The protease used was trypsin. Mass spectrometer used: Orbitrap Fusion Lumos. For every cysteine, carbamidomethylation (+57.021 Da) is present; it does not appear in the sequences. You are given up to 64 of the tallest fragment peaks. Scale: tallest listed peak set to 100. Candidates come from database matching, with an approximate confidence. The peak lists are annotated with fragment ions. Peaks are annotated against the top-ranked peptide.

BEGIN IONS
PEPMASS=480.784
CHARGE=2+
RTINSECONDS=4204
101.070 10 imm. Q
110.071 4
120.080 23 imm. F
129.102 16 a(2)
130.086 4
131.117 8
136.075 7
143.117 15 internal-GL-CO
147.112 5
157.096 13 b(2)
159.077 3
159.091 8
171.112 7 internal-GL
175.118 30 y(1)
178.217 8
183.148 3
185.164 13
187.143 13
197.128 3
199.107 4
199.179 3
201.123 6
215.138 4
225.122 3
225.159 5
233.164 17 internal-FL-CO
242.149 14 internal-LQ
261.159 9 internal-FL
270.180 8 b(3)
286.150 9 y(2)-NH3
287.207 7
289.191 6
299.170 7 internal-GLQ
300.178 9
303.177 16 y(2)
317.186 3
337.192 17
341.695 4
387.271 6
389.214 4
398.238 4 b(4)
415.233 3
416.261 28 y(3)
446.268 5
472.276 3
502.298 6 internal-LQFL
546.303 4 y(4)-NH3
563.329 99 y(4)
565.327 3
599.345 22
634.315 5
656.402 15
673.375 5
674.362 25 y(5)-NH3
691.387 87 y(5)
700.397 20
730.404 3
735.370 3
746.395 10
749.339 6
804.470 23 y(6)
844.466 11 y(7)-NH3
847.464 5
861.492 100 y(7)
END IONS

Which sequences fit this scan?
{"VGLQFLQR": "99%"}

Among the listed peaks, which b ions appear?
b2, b3 and b4.

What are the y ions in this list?
y1, y2, y3, y4, y5, y6 and y7.

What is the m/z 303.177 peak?
That's y(2) at m/z 303.177, in other words the last 2 residues (QR), charge 1+.